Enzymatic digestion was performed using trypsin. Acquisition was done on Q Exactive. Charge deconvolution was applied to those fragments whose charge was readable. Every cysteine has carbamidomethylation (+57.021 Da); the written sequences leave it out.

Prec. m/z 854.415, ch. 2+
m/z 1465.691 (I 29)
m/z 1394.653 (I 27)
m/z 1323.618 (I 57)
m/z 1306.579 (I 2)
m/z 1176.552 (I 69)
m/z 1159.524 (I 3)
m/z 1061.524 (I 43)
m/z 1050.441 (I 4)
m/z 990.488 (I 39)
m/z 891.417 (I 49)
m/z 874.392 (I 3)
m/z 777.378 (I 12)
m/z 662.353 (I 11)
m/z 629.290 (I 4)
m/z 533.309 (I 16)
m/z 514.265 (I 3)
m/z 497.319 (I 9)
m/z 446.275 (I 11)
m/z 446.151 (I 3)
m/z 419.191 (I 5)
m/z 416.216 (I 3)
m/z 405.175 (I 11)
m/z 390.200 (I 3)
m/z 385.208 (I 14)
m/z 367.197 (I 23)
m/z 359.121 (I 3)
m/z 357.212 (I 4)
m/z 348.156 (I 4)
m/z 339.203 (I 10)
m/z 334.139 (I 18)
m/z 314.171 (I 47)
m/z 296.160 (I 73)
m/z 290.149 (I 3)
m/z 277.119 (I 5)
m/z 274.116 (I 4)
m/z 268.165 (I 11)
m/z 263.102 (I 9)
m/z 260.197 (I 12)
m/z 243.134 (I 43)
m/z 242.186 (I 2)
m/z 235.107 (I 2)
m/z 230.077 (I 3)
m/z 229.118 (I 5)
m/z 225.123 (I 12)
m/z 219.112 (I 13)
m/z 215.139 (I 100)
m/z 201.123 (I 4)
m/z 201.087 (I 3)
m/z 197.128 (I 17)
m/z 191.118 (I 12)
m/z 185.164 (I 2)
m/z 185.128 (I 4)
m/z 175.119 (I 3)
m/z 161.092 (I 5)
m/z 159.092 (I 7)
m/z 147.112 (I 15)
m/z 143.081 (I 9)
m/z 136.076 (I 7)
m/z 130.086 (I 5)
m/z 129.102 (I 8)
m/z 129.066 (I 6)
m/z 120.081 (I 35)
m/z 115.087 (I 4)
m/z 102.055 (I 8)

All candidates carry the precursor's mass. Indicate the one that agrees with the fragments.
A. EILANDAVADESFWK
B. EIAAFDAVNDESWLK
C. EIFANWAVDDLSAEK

B fits best. Compare the matched b and y ions: 3 for A, 16 for B and 5 for C.

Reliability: secure, 99%
Matched peaks:
* 102.06 = a1
* 115.09 = int AA-CO
* 120.08 = immonium F
* 129.10 = y1-H2O
* 130.09 = y1-NH3
* 143.08 = int AA
* 147.11 = y1
* 159.09 = immonium W
* 185.13 = int IA
* 191.12 = int AF-CO
* 215.14 = a2
* 219.11 = int AF
* 225.12 = b2-H2O
* 230.08 = int ND
* 235.11 = int FD-CO
* 242.19 = y2-H2O
* 243.13 = b2
* 260.20 = y2
* 263.10 = int FD
* 290.15 = int AAF
* 296.16 = b3-H2O
* 314.17 = b3
* 334.14 = int AFD
* 357.21 = a4
* 359.12 = int NDE
* 367.20 = b4-H2O
* 385.21 = b4
* 405.18 = int AAFD
* 446.15 = int NDES
* 446.28 = y3
* 514.27 = b5-H2O
* 533.31 = y4
* 629.29 = b6-H2O
* 662.35 = y5
* 777.38 = y6
* 874.39 = y7-NH3
* 891.42 = y7
* 990.49 = y8
* 1061.52 = y9
* 1159.52 = y10-NH3
* 1176.55 = y10
* 1323.62 = y11
* 1394.65 = y12
* 1465.69 = y13